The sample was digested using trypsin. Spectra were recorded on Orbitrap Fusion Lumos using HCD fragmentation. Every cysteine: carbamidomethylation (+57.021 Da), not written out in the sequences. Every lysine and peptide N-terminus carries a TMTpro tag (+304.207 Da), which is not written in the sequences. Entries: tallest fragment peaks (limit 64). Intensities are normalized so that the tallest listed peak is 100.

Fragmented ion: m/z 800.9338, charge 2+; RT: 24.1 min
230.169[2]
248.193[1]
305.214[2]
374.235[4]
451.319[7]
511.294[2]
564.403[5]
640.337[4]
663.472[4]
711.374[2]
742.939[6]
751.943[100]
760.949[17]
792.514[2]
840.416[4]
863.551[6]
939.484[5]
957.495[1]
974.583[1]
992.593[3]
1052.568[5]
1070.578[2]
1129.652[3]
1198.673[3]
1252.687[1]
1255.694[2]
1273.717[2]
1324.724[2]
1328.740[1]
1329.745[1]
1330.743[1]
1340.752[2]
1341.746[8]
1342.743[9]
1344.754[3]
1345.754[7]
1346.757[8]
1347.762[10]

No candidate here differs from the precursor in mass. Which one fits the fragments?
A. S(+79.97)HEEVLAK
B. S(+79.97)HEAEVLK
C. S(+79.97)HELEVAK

S(+79.97)HEAEVLK (B). Matched b and y ions by option: 4 for A, 7 for B and 4 for C.

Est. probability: 0.99
Assignments: 451.319 [y1 +K]; 564.403 [y2 +L]; 663.472 [y3 +V]; 792.514 [y4 +E]; 863.551 [y5 +A]; 992.593 [y6 +E]; 1129.652 [y7 +H]; 974.583 [y6-18]; 511.294 [b2-98]; 640.337 [b3-98]; 711.374 [b4-98]; 840.416 [b5-98]; 939.484 [b6-98]; 1052.568 [b7-98]; 751.943 [prec-98^2]; 305.214 [tag ion]